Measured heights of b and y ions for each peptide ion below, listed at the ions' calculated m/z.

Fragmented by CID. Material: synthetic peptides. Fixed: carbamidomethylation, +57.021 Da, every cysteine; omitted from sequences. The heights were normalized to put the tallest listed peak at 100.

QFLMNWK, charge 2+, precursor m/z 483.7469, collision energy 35
147.113	3	y1
276.134	8	b2
333.192	31	y2
346.183	28	y5²⁺
389.218	6	b3
419.718	1	y6²⁺
447.235	100	y3
520.259	1	b4
578.276	68	y4
634.302	1	b5
691.360	29	y5
820.381	3	b6
838.428	2	y6

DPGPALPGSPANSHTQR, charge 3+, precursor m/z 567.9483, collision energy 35
175.119	5	y1
213.087	6	b2
270.108	6	b3
271.146	2	y4²⁺
303.178	4	y2
367.161	3	b4
371.683	4	y6²⁺
404.225	7	y3
407.202	3	y7²⁺
438.198	10	b5
455.728	17	y8²⁺
499.244	12	y9²⁺
527.755	13	y10²⁺
541.284	23	y4
551.282	65	b6
576.281	100	y11²⁺
628.316	13	y5
632.823	19	y12²⁺
648.335	7	b7
649.810	8	b14²⁺
668.342	14	y13²⁺
700.334	6	b15²⁺
705.357	6	b8
716.868	29	y14²⁺
742.359	17	y6
745.379	20	y15²⁺
764.363	6	b16²⁺
792.389	5	b9
813.396	3	y7
889.441	2	b10
910.449	10	y8
960.479	3	b11
997.481	1	y9
1054.502	1	y10
1074.521	1	b12
1151.555	5	y11
1161.553	1	b13
1399.660	1	b15

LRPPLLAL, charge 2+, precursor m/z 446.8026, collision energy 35
132.102	7	y1
203.139	27	y2
270.192	24	b2
289.195	1	b5²⁺
316.223	6	y3
345.737	9	b6²⁺
367.245	14	b3
381.255	100	b7²⁺
390.261	21	y7²⁺
429.307	15	y4
526.360	1	y5
577.382	9	b5
623.413	37	y6
690.466	57	b6
761.503	36	b7
779.514	3	y7

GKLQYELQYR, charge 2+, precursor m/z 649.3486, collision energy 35
186.124	4	b2
295.668	1	b5²⁺
299.208	11	b3
338.182	18	y2
354.687	1	y5²⁺
360.190	2	b6²⁺
427.266	6	b4
436.219	3	y6²⁺
466.241	20	y3
500.248	3	y7²⁺
556.790	11	y8²⁺
562.293	7	b9²⁺
579.325	40	y4
590.330	17	b5
620.838	46	y9²⁺
708.367	46	y5
719.372	10	b6
832.456	14	b7
871.431	100	y6
960.515	10	b8
999.489	65	y7
1112.573	68	y8
1123.578	8	b9

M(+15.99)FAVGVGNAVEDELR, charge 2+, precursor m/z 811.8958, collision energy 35
288.203	4	y2
295.111	16	b2
366.148	30	b3
416.214	3	y7²⁺
417.246	5	y3
465.217	21	b4
473.235	1	y8²⁺
522.238	15	b5
532.273	15	y4
551.280	8	y10²⁺
579.791	4	y11²⁺
621.307	27	b6
629.325	9	y12²⁺
661.315	22	y5
664.844	19	y13²⁺
678.328	12	b7
738.378	9	y14²⁺
760.384	23	y6
792.371	10	b8
831.421	23	y7
863.408	9	b9
945.464	20	y8
962.476	9	b10
1002.485	100	y9
1091.519	8	b11
1101.553	14	y10
1158.575	100	y11
1206.546	4	b12
1257.643	34	y12
1328.680	15	y13
1335.589	4	b13
1448.673	7	b14
1475.749	6	y14

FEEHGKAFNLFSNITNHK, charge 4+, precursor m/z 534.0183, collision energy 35
204.787	1	y5³⁺
242.801	1	y6³⁺
243.450	1	b6³⁺
250.135	6	y4²⁺
267.129	3	b7³⁺
271.812	1	y7³⁺
272.114	1	b4²⁺
277.118	24	b2
284.172	4	y2
306.677	4	y5²⁺
316.152	2	b8³⁺
320.835	1	y8³⁺
354.166	1	b9³⁺
358.529	1	y9³⁺
363.698	7	y6²⁺
364.672	6	b6²⁺
398.215	19	y3
400.190	3	b7²⁺
406.161	5	b3
407.214	16	y7²⁺
440.884	7	b11³⁺
445.567	4	y11³⁺
469.895	9	b12³⁺
473.725	11	b8²⁺
480.749	19	y8²⁺
499.262	99	y4
507.909	9	b13³⁺
543.220	4	b4
545.604	4	b14³⁺
576.637	31	y15³⁺
579.286	10	b15³⁺
587.288	30	b10²⁺
594.312	15	y10²⁺
600.241	2	b5
612.346	19	y5
619.652	77	y16³⁺
660.822	17	b11²⁺
662.666	70	y17³⁺
662.987	70	b17³⁺
667.846	13	y11²⁺
703.365	14	y12²⁺
704.338	21	b12²⁺
726.389	13	y6
728.336	6	b6
761.360	100	b13²⁺
767.412	3	y13²⁺
795.923	7	y14²⁺
799.373	3	b7
813.421	17	y7
817.902	14	b14²⁺
864.452	2	y15²⁺
868.426	1	b15²⁺
925.447	1	b16²⁺
928.974	1	y16²⁺
946.442	2	b8
960.490	3	y8
1060.485	1	b9

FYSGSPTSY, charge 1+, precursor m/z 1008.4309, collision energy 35
311.139	1	b2
370.161	2	y3
398.171	1	b3
455.193	1	b4
467.214	100	y4
542.225	6	b5
554.246	8	y5
611.267	10	y6
639.277	2	b6
698.299	32	y7
740.325	10	b7
827.357	21	b8
861.362	3	y8

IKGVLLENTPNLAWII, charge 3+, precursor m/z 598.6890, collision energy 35
242.186	5	b2
245.186	3	y2
256.184	1	b5²⁺
299.208	8	b3
377.247	1	b7²⁺
398.276	25	b4
431.265	1	y3
434.269	1	b8²⁺
484.792	5	b9²⁺
502.302	3	y4
511.360	17	b5
533.319	17	b10²⁺
590.340	23	b11²⁺
615.386	1	y5
624.444	3	b6
682.401	4	b13²⁺
729.429	3	y6
775.440	23	b14²⁺
826.482	2	y7
831.983	100	b15²⁺
840.988	2	y15²⁺
867.530	1	b8
927.530	1	y8
968.578	7	b9
1041.573	1	y9
1065.630	2	b10
1283.699	1	y11
1363.794	1	b13
1396.783	1	y12

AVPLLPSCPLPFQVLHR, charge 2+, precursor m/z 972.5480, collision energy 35
312.178	2	y2
381.250	3	b4
425.262	4	y3
494.334	14	b5
505.301	1	y8²⁺
524.330	3	y4
591.386	2	b6
633.842	4	y10²⁺
652.389	4	y5
677.358	1	y11²⁺
678.419	3	b7
725.885	34	y12²⁺
782.427	26	y13²⁺
799.457	4	y6
838.449	11	b8
885.492	3	b16²⁺
887.495	100	y15²⁺
896.510	24	y7
935.502	3	b9
1009.594	3	y8
1048.586	5	b10
1106.647	25	y9
1145.639	1	b11
1266.678	5	y10
1292.707	2	b12
1353.710	3	y11
1420.766	3	b13
1450.762	95	y12
1519.834	3	b14
1563.846	3	y13
1632.918	2	b15
1676.931	1	y14
1769.977	3	b16
1773.983	1	y15

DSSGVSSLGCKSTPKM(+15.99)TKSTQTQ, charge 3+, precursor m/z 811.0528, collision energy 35
248.124	1	y2
290.098	1	b3
347.120	2	b4
376.183	1	y3
397.206	1	y7²⁺
446.188	4	b5
477.230	1	y4
533.220	1	b6
564.262	1	y5
583.261	8	b12²⁺
583.298	8	y10²⁺
620.252	1	b7
633.785	3	b13²⁺
633.822	3	y11²⁺
677.338	2	y12²⁺
682.312	1	b14²⁺
692.357	2	y6
733.336	2	b8
741.385	2	y13²⁺
746.359	2	b15²⁺
790.358	100	b9
793.405	12	y7
819.877	1	b16²⁺
821.400	3	y14²⁺
849.911	23	y15²⁺
870.401	3	b17²⁺
906.453	10	y16²⁺
934.448	3	b18²⁺
940.440	5	y8
949.969	21	y17²⁺
950.388	21	b10
977.964	1	b19²⁺
993.485	69	y18²⁺
1028.488	2	b20²⁺
1043.019	5	y19²⁺
1068.535	1	y9
1071.530	9	y20²⁺
1078.483	1	b11
1092.517	9	b21²⁺
1115.046	6	y21²⁺
1143.041	7	b22²⁺
1158.562	1	y22²⁺
1165.515	6	b12
1165.588	6	y10
1266.563	5	b13
1266.636	5	y11
1353.668	1	y12
1363.616	1	b14
1481.763	1	y13
1491.711	1	b15
1638.746	1	b16
1641.793	1	y14
1739.794	1	b17

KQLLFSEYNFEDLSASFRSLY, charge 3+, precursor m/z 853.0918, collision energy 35
242.168	1	b4²⁺
257.161	1	b2
295.165	2	y2
315.702	1	b5²⁺
343.187	1	y5²⁺
359.218	1	b6²⁺
370.245	1	b3
382.197	2	y3
422.222	2	y7²⁺
465.738	1	y8²⁺
483.329	1	b4
505.271	1	b8²⁺
522.280	1	y9²⁺
538.298	8	y4
562.293	1	b9²⁺
630.397	3	b5
635.827	5	b10²⁺
644.314	2	y11²⁺
685.367	12	y5
700.348	5	b11²⁺
717.429	8	b6
717.849	8	y12²⁺
757.862	4	b12²⁺
772.399	21	y6
814.404	16	b13²⁺
843.436	17	y7
846.472	1	b7
856.402	1	y14²⁺
857.920	2	b14²⁺
893.438	19	b15²⁺
920.923	1	y15²⁺
930.468	15	y8
936.954	15	b16²⁺
964.439	1	y16²⁺
1009.535	1	b8
1010.489	6	b17²⁺
1037.973	1	y17²⁺
1043.552	1	y9
1088.539	44	b18²⁺
1094.515	1	y18²⁺
1123.578	31	b9
1132.055	55	b19²⁺
1158.579	4	y10
1188.597	100	b20²⁺
1215.087	4	y20²⁺
1270.647	1	b10
1287.622	1	y11
1399.689	1	b11
1434.690	1	y12
1514.716	1	b12
1627.800	1	b13
1711.796	1	y14

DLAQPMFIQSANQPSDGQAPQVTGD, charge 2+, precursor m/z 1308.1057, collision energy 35
391.182	1	y4
428.214	3	b4
519.241	1	y5
525.267	2	b5
616.294	28	y6
656.307	3	b6
687.331	13	y7
803.376	8	b7
815.389	1	y8
872.411	5	y9
916.460	13	b8
987.438	4	y10
1044.518	23	b9
1074.470	2	y11
1131.550	5	b10
1171.523	100	y12
1202.587	11	b11
1316.630	3	b12
1413.624	13	y14
1444.689	77	b13
1484.661	5	y15
1541.742	1	b14
1571.693	15	y16
1628.774	3	b15
1699.752	12	y17
1743.801	4	b16
1800.822	1	b17
1812.836	6	y18
1928.881	12	b18
1959.904	3	y19
1999.918	22	b19

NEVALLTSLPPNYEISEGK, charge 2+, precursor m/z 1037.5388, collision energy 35
333.177	1	y3
343.161	1	b3
414.198	1	b4
420.209	1	y4
527.282	1	b5
533.293	1	y5
567.277	1	y10²⁺
623.819	1	y11²⁺
640.366	2	b6
662.336	1	y6
667.335	1	y12²⁺
717.859	1	y13²⁺
741.414	3	b7
774.401	1	y14²⁺
825.399	1	y7
828.446	1	b8
866.462	1	y16²⁺
915.996	1	y17²⁺
939.442	1	y8
941.530	9	b9
980.517	1	y18²⁺
1133.547	100	y10
1135.636	1	b11
1246.631	7	y11
1249.679	1	b12
1333.663	4	y12
1412.742	1	b13
1434.711	4	y13
1541.785	1	b14
1547.795	1	y14
1654.869	1	b15
1660.879	1	y15
1731.916	1	y16
1741.901	1	b16
1830.985	1	y17
1870.943	1	b17
1927.965	1	b18